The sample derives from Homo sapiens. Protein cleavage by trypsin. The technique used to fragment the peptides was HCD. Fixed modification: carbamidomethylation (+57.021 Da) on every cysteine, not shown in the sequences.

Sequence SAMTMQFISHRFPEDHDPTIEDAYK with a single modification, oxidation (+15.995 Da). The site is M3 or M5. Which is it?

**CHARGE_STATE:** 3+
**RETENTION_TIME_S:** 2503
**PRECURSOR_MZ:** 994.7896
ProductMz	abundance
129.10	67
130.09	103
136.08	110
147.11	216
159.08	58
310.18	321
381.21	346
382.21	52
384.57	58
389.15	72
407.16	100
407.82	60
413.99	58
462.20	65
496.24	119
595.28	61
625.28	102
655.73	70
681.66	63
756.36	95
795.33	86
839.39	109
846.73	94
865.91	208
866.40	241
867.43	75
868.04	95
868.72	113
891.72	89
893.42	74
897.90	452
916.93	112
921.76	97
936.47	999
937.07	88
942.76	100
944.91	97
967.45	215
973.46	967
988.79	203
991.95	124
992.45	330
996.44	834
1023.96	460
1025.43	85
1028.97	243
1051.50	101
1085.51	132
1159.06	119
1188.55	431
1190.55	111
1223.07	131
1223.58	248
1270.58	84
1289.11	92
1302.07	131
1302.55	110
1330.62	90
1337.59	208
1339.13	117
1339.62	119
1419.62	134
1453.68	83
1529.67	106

The peptide is SAM(+15.99)TMQFISHRFPEDHDPTIEDAYK, with the modification on M3. What is seen for b4 at 407.16 and y22++ at 1339.13 fits M3 and does not fit M5.

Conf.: 0.99
Fragment matches: 129.10 (y1-H2O), 130.09 (y1-NH3), 136.08 (imm(Y)), 147.11 (y1), 159.08 (b2), 310.18 (y2), 381.21 (y3), 389.15 (b4-H2O), 407.16 (b4), 496.24 (y4), 625.28 (y5), 897.90 (b15++), 916.93 (y15++), 936.47 (y8), 973.46 (p-CH4SO+++), 988.79 (p-H2O+++), 1023.96 (b17++), 1028.97 (y17++), 1051.50 (y9), 1085.51 (y18++), 1159.06 (y19++), 1188.55 (y10), 1223.07 (y20++), 1223.58 (y20++ isotope), 1330.62 (y22-NH3++), 1339.13 (y22++), 1453.68 (b12), 1529.67 (y13)